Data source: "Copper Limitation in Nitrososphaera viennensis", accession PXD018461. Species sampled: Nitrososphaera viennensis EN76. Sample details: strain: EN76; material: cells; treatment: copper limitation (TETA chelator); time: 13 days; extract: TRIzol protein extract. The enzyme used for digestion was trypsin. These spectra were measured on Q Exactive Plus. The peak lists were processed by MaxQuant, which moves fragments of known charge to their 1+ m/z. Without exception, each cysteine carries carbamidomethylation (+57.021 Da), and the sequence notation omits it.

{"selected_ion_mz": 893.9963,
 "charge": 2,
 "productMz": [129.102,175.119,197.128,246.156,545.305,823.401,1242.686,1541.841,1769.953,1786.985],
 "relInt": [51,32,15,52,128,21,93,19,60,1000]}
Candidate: RVVSQLLSLMDGLEAR (toss-up)
Observed mass: 1785.978 Da
Labelled peaks: 175.12 = y1 | 246.16 = y2 | 545.31 = y5 | 1242.69 = b11 | 1541.84 = b14 | 1786.99 = precursor